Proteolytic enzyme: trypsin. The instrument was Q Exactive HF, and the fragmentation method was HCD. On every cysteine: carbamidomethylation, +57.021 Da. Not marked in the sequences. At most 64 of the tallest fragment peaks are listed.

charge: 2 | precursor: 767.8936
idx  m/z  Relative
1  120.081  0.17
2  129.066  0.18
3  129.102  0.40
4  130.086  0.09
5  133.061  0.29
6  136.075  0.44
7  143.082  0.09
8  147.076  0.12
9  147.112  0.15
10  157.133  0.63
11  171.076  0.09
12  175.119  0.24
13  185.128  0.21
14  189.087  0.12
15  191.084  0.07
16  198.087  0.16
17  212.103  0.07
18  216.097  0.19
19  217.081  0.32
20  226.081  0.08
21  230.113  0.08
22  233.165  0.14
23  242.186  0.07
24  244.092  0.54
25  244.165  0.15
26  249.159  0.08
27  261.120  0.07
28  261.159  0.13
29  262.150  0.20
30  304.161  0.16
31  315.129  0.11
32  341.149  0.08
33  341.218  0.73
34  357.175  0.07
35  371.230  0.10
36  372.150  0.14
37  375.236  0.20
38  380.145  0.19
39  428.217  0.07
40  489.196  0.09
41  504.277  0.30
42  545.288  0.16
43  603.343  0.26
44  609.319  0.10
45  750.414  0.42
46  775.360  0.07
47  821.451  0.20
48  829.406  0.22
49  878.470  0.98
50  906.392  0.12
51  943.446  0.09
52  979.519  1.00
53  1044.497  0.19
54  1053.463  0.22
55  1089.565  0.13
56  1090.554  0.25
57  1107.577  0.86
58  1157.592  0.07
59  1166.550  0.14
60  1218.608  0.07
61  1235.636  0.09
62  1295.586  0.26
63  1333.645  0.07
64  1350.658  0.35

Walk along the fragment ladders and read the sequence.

The neutral mass calculated from the precursor m/z 767.8936 and charge 2+ is 1533.773 Da.

For the y series, read from the C-terminus and start from water plus a proton (19.018):
y1 175.119: +156.101 = R
y2 262.150: +87.031 = S
y3 375.236: +113.086 = L/I
y4 504.277: +129.041 = E
y5 603.343: +99.066 = V
y6 750.414: +147.071 = F
y7 821.451: +71.037 = A
y8 878.470: +57.019 = G
y9 979.519: +101.049 = T
y10 1107.577: +128.058 = Q
y11 1235.636: +128.059 = Q
y12 1350.658: +115.022 = possibly D
What remains between the final y ion and the whole peptide (MH+)? 184.12 = a gap consistent with A + L/I

Series: b; read from: N-terminus; start: a proton (1.007):
b2 185.128: +184.121 = a gap consistent with A + L/I
b4 428.217: +243.089 = a gap consistent with D + Q, or E + N, or G + W

Sequence with mass gaps: (184.121 Da)(115.022 Da)QQTGAFVELSR. Any L could be I.

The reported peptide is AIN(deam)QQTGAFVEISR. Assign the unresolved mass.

184.121 Da is AI, whose residues add up to 184.121.
115.022 Da is N(deam), whose residues add up to 115.027.
Calculated mass 1533.779 Da; observed 1533.773 Da.

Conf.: 0.99
Ions assigned: Imm-F 120.081, internal-GA 129.066, a2 157.133, y1 175.119, b2 185.128, internal-QT-H2O 212.103, internal-N(deam)Q-CO 216.097, internal-QT 230.113, internal-N(deam)Q 244.092, y2 262.150, internal-IN(deam)Q 357.175, internal-N(deam)QQ 372.150, y3 375.236, b4 428.217, y4 504.277, y10-H2O++ 545.288, y5 603.343, y11-H2O++ 609.319, y6 750.414, y7 821.451, y8 878.470, y9 979.519, y10-H2O 1089.565, y10-NH3 1090.554, y10 1107.577, y11-NH3 1218.608, y11 1235.636, y12-NH3 1333.645, y12 1350.658